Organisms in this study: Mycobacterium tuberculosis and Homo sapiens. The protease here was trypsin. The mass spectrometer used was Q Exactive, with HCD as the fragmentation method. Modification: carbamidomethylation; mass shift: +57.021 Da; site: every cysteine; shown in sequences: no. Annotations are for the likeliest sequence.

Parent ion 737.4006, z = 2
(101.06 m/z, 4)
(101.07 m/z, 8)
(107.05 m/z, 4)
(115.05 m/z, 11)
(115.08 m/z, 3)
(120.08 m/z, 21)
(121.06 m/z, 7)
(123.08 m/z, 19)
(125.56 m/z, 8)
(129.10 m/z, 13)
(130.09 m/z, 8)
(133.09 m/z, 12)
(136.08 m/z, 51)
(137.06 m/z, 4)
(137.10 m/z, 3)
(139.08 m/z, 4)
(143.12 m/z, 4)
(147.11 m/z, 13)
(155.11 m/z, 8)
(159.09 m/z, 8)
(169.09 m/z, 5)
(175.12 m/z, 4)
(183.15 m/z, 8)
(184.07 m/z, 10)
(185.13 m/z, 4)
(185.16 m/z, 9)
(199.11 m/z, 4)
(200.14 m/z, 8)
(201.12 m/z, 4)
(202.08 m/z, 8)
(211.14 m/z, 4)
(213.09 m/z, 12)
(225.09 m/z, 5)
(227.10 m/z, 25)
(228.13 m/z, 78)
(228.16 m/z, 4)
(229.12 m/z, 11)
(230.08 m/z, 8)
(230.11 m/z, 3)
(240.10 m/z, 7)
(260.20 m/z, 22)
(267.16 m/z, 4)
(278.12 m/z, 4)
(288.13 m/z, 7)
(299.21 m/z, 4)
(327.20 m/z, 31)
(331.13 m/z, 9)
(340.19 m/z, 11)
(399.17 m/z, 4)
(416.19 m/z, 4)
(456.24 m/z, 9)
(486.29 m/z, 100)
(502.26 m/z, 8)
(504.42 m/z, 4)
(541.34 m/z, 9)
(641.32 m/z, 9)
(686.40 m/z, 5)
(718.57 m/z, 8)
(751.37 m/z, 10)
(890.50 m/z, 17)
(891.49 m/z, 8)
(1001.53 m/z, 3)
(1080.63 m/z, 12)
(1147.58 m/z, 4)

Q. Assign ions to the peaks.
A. [(147.11, "y_1"), (260.20, "y_2"), (486.29, "y_4"), (686.40, "y_6"), (890.50, "y_8"), (115.05, "b_1"), (228.13, "b_2"), (327.20, "b_3"), (456.24, "b_4"), (641.32, "b_6"), (129.10, "y_1-H2O"), (130.09, "y_1-NH3"), (1001.53, "y_9-NH3"), (200.14, "a_2"), (299.21, "a_3"), (199.11, "PE-CO internal"), (201.12, "TV internal"), (227.10, "PE internal"), (229.12, "VE internal"), (340.19, "PEI internal"), (101.07, "immonium Q"), (120.08, "immonium F")]

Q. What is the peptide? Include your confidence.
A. [Carbamyl]-ALVEQGFTVPEIK, 90%

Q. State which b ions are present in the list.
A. b1, b2, b3, b4 and b6.

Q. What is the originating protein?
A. Apolipoprotein B-100 (APOB, P04114, Homo sapiens), residues 2579 to 2591.

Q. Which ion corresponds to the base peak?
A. Identity of m/z 486.29: y_4 - the last 4 residues (PEIK), charge 1+.